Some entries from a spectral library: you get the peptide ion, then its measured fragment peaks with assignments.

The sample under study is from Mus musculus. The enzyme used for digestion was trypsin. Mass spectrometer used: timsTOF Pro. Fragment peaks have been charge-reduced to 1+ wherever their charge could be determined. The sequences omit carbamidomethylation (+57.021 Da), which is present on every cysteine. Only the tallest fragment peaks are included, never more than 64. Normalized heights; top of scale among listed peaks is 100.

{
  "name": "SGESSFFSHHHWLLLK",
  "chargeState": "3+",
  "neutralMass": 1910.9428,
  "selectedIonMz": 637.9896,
  "peak_mz": [249.100, 267.107, 274.102, 373.129, 420.169, 486.361, 519.739, 543.265, 573.804, 576.322, 577.227, 584.972, 603.281, 610.607, 633.581, 648.855, 656.256, 671.281, 672.442, 690.340, 712.786, 721.856, 740.130, 741.348, 771.365, 775.376, 776.414, 840.408, 858.382, 884.457, 884.946, 944.441, 947.560, 1135.517, 1160.540, 1170.655, 1221.549, 1266.569, 1267.688, 1292.630, 1317.715, 1368.617, 1372.611, 1381.685, 1397.619, 1405.713, 1464.784, 1539.672, 1551.953, 1552.816, 1571.876, 1620.840, 1638.849, 1644.752, 1652.761, 1749.883, 1806.920, 1809.918, 1824.913, 1833.973, 1892.829, 1893.934, 1910.842, 1911.947],
  "intensity": [4, 6, 5, 4, 6, 8, 6, 7, 5, 5, 5, 11, 7, 7, 5, 8, 8, 6, 9, 4, 6, 6, 4, 10, 5, 4, 25, 5, 4, 11, 11, 5, 5, 5, 6, 23, 8, 6, 6, 5, 29, 13, 6, 5, 5, 6, 31, 7, 5, 14, 6, 12, 100, 10, 5, 13, 6, 9, 29, 5, 13, 26, 16, 66],
  "ion": ["", "", "b3", "", "", "y4", "", "", "", "", "b6-18", "", "", "", "", "", "", "", "y5", "", "", "", "", "", "", "", "y12^2", "", "", "y14^2", "", "", "", "", "", "y9", "", "", "", "", "y10", "", "", "", "", "", "y11", "b13", "", "", "", "y13-18", "y13", "", "b14", "y14-18", "y15-18", "", "y15", "", "", "", "", "precursor"]
}
Est. probability: 0.99

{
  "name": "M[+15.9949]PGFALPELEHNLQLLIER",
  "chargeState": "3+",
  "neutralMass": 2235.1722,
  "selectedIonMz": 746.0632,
  "peak_mz": [312.132, 341.212, 373.185, 411.165, 449.184, 463.199, 469.229, 520.225, 569.296, 578.285, 580.309, 615.298, 620.294, 633.302, 634.311, 643.411, 667.819, 720.384, 748.388, 771.469, 787.431, 788.433, 791.392, 877.428, 884.555, 939.488, 998.596, 1046.064, 1059.652, 1135.659, 1136.652, 1176.585, 1206.585, 1258.696, 1269.602, 1335.616, 1377.784, 1433.626, 1489.778, 1489.878, 1505.827, 1546.711, 1586.855, 1594.763, 1603.878, 1614.852, 1637.776, 1645.781, 1716.958, 1719.955, 1750.858, 1787.996, 1897.921, 1935.068, 1992.083, 2011.016, 2089.136, 2101.117, 2110.112, 2172.175, 2203.130, 2215.188, 2218.164, 2236.172],
  "intensity": [3, 3, 7, 8, 4, 3, 4, 7, 3, 3, 3, 4, 4, 3, 4, 5, 4, 3, 3, 8, 5, 7, 3, 3, 7, 3, 9, 3, 5, 3, 6, 4, 3, 4, 5, 4, 5, 6, 3, 4, 6, 8, 8, 3, 42, 4, 6, 8, 24, 3, 7, 28, 5, 7, 26, 5, 25, 5, 4, 42, 3, 3, 57, 100],
  "ion": ["", "", "PGFA internal", "", "b4", "", "PELE internal", "b5", "", "", "", "b6-18", "", "b6", "", "y5", "", "", "", "y6", "", "", "", "", "y7", "", "y8", "", "", "y9", "", "", "", "", "", "", "y11", "", "", "", "", "", "y13-17", "", "y13", "", "", "", "y14", "", "", "y15", "", "y16", "y17", "", "y18", "", "", "", "", "", "", "precursor"]
}
Est. probability: 0.99

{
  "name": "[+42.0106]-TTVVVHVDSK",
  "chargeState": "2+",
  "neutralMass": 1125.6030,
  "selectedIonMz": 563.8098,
  "peak_mz": [216.133, 227.105, 280.166, 314.117, 316.185, 326.172, 336.201, 344.181, 349.168, 352.160, 354.167, 369.209, 372.180, 435.267, 442.254, 443.251, 448.241, 471.241, 484.324, 523.633, 532.328, 535.265, 536.317, 538.256, 550.299, 555.364, 585.297, 588.334, 603.299, 604.331, 614.325, 618.001, 652.416, 659.372, 669.687, 679.379, 684.367, 688.226, 689.718, 715.363, 731.474, 750.407, 758.440, 765.423, 778.433, 783.435, 784.337, 844.439, 871.517, 882.505, 893.473, 897.457, 983.548, 1008.483, 1013.542, 1062.534, 1090.590, 1107.588, 1125.083, 1126.611, 1127.702, 1433.669, 1603.759, 1700.863],
  "intensity": [4, 10, 5, 3, 3, 8, 6, 12, 7, 6, 8, 3, 6, 13, 4, 12, 13, 4, 23, 3, 5, 4, 7, 5, 5, 6, 51, 6, 5, 7, 3, 3, 6, 18, 4, 4, 56, 4, 4, 10, 4, 3, 7, 7, 4, 100, 3, 3, 4, 17, 11, 4, 25, 4, 4, 11, 11, 5, 5, 22, 7, 4, 15, 4],
  "ion": ["y2-18", "b2-18", "", "", "a3", "b3-18", "VVH internal", "b3", "y3", "HVD internal", "", "", "", "", "", "b4", "y4", "", "", "", "", "", "", "", "", "", "y5", "", "", "", "", "", "", "", "", "b6", "y6", "", "", "", "", "", "", "y7-18", "b7", "y7", "", "", "", "y8", "b8", "", "y9", "", "", "", "", "", "", "precursor", "", "", "", ""]
}
Est. probability: 0.99